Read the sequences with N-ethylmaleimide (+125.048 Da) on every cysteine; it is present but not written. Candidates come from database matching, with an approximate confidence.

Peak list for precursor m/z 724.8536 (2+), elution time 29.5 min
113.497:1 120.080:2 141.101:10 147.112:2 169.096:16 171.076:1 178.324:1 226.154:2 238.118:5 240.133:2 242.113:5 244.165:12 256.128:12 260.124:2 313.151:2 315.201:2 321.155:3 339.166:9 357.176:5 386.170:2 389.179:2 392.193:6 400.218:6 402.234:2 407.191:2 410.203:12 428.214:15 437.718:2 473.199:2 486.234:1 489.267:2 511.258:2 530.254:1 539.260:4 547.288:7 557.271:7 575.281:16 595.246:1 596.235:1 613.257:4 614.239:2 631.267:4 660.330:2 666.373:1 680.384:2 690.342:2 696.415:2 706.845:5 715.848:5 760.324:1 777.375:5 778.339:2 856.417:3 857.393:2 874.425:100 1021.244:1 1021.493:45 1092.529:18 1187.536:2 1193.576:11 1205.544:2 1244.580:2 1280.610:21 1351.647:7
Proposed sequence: PASTAFPSSNSSAPK 0.99
PTMs: none; Formula: C62H97N17O23; Theoretical neutral mass: 1447.6943 Da; Precursor error: -1.2 ppm; Intensity explained: 87%; Cleavages seen: 13 of 14
Marked peaks:
113.497 1 unassigned
120.080 2 imm F
141.101 10 a2
147.112 2 y1
169.096 16 b2
171.076 1 unassigned
178.324 1 unassigned
226.154 2 y2-H2O
238.118 5 b3-H2O
240.133 2 unassigned
242.113 5 internal-AST-H2O
244.165 12 y2
256.128 12 b3
260.124 2 internal-AST
313.151 2 unassigned
315.201 2 y3
321.155 3 unassigned
339.166 9 b4-H2O
357.176 5 b4
386.170 2 internal-PSSN
389.179 2 unassigned
392.193 6 unassigned
400.218 6 a5
402.234 2 y4
407.191 2 internal-STAF
410.203 12 b5-H2O
428.214 15 b5
437.718 2 y9²⁺
473.199 2 internal-PSSNS
486.234 1 unassigned
489.267 2 y5
511.258 2 unassigned
530.254 1 unassigned
539.260 4 unassigned
547.288 7 a6
557.271 7 b6-H2O
575.281 16 b6
595.246 1 unassigned
596.235 1 unassigned
613.257 4 unassigned
614.239 2 unassigned
631.267 4 unassigned
660.330 2 unassigned
666.373 1 unassigned
680.384 2 unassigned
690.342 2 y7
696.415 2 unassigned
706.845 5 unassigned
715.848 5 p-H2O²⁺
760.324 1 unassigned
777.375 5 y8
778.339 2 unassigned
856.417 3 y9-H2O
857.393 2 y9-NH3
874.425 100 y9
1021.244 1 unassigned
1021.493 45 y10
1092.529 18 y11
1187.536 2 b13-H2O
1193.576 11 y12
1205.544 2 b13
1244.580 2 unassigned
1280.610 21 y13
1351.647 7 y14

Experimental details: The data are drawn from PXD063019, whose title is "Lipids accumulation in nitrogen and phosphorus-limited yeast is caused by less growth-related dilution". The study's record names Yarrowia lipolytica and Rhodotorula toruloides. Sample details: strain: IFO0880; material: cells; method: label-free data-dependent acquisition, Orbitrap Fusion Lumos. Protease for the digest: trypsin. Fragmentation was carried out by HCD.